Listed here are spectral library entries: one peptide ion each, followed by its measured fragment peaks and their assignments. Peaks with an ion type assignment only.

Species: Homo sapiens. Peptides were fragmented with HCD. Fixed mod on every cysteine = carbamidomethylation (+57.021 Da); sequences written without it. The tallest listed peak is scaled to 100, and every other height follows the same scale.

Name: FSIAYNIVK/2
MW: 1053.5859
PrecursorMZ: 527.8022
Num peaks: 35
120.082 100 Imm-F
129.103 6 y1-H2O
130.087 6 y1-NH3
136.076 8 Imm-Y
147.113 7 y1
157.134 7 int. IA-CO
173.129 9 int. SI-CO
183.114 3 int. SI-H2O
185.129 5 int. IA
200.140 6 int. NI-CO
201.125 5 int. SI
207.114 56 a2
217.098 10 b2-H2O
228.135 6 int. NI
228.171 3 y2-H2O
235.109 26 b2
246.182 14 y2
254.152 2 int. SIA-H2O
272.160 3 int. SIA
278.115 23 int. YN
327.204 6 int. NIV
330.183 13 b3-H2O
348.193 3 b3
349.152 28 int. AYN
359.267 8 y3
391.199 16 int. YNI
456.285 4 y4-NH3
462.235 25 int. IAYN
473.310 12 y4
490.271 3 int. YNIV
636.374 35 y5
707.411 65 y6
820.496 32 y7
889.523 2 y8-H2O
907.527 18 y8
Confidence: 99%

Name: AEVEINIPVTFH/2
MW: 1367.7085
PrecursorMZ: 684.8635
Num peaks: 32
110.072 15 Imm-H
120.081 11 Imm-F
156.078 48 y1
169.134 12 int. PV-CO
173.093 33 a2
173.129 4 int. VT-CO
183.114 13 int. VT-H2O
197.130 15 int. PV
200.141 4 int. IN-CO
201.088 83 b2
201.124 21 int. VT
211.108 7 int. EV-H2O
228.135 17 int. IN
229.119 32 int. EV
280.168 19 int. PVT-H2O
285.136 8 y2-H2O
298.179 19 int. PVT
300.156 23 b3
303.146 21 y2
339.167 15 int. EIN-H2O
342.204 3 int. VEI
357.178 3 int. EIN
404.195 32 y3
429.199 15 b4
445.248 16 int. PVTF
582.309 10 y5-H2O
600.317 100 y5
639.306 3 b6-NH3
713.405 14 y6
827.447 12 y7
940.532 9 y8
1069.562 3 y9
Confidence: 99%

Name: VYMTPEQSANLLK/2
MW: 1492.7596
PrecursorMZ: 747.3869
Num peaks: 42
129.103 4 y1-H2O
130.087 3 y1-NH3
136.076 23 Imm-Y
147.113 6 y1
199.108 3 int. TP
205.102 6 int. MT-CO
215.086 2 int. MT-H2O
227.104 4 int. PE
233.096 13 int. MT
235.145 52 a2
260.198 3 y2
263.140 67 b2
267.118 3 int. YM-CO
295.112 4 int. YM
355.163 6 int. PEQ
373.284 2 y3
378.149 3 int. YMT-H2O
394.181 13 b3
396.159 6 int. YMT
467.231 2 a4
477.218 4 b4-H2O
487.327 4 y4
491.771 2 y9-NH3++
495.230 12 b4
500.280 29 y9++
541.798 3 y10-H2O++
550.804 9 y10++
558.364 4 y5
607.319 7 y11-H2O++
627.272 3 int. PEQSAN
645.397 8 y6
688.852 2 y12-H2O++
738.386 4 precursor-H2O++
756.433 2 y7-NH3
773.457 7 y7
902.502 6 y8
981.546 2 y9-H2O
982.529 4 y9-NH3
999.552 100 y9
1100.600 26 y10
1213.625 3 y11-H2O
1231.641 23 y11
Confidence: 99%

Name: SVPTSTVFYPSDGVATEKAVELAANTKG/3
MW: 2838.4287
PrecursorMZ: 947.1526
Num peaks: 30
120.081 76 Imm-F
136.076 63 Imm-Y
159.113 100 a2
187.108 28 b2
204.134 40 y2
268.129 71 int. PTS-H2O
272.125 15 int. DGV
282.109 18 int. PSD-H2O
286.139 27 int. PTS
300.119 43 int. PSD
305.182 49 y3
357.139 28 int. PSDG
367.198 12 b4-H2O
387.188 40 int. PTST
402.200 13 y4-NH3
419.226 41 y4
456.206 28 int. PSDGV
486.257 18 int. PTSTV
490.262 39 y5
527.245 17 int. PSDGVA
561.298 41 y6
674.382 27 y7
803.424 28 y8
902.497 24 y9
929.482 34 y19++
973.534 30 y10
1011.012 12 y20++
1101.625 20 y11
1331.723 17 y13
1402.765 19 y14
Confidence: 98%

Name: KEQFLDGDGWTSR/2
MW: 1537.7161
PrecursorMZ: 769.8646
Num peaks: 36
112.087 8 Imm-R-NH3
120.081 17 Imm-F
158.092 7 y1-NH3
159.091 18 Imm-W
175.119 43 y1
240.098 11 int. EQ-H2O
240.134 47 b2-H2O
241.118 12 b2-NH3
248.139 9 int. QF-CO
258.107 31 int. EQ
258.144 20 b2
262.150 11 y2
276.133 11 int. QF
363.199 11 y3
368.192 23 b3-H2O
369.175 16 b3-NH3
386.202 19 b3
405.179 8 int. EQF
533.271 10 b4
606.298 100 y5
618.359 10 a5
632.296 14 y11-H2O++
646.352 7 b5
721.328 9 y6
760.864 9 precursor-H2O++
761.377 22 b6
778.345 100 y7
875.368 8 y8-H2O
893.372 81 y8
933.432 8 b8
1006.456 68 y9
1153.526 69 y10
1263.569 7 y11-H2O
1281.582 34 y11
1392.603 8 y12-H2O
1410.628 44 y12
Confidence: 99%

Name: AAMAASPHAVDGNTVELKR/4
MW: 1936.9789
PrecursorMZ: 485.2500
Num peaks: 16
102.055 55 Imm-E
104.053 47 Imm-M
110.072 63 Imm-H
112.087 12 Imm-R-NH3
115.087 60 a2
143.081 31 b2
158.092 12 y1-NH3
175.119 100 y1
274.121 12 b3
303.214 12 y2
416.302 12 y3
545.342 33 y4
644.412 15 y5
916.515 9 y8
1031.545 9 y9
1201.645 10 y11
Confidence: 99%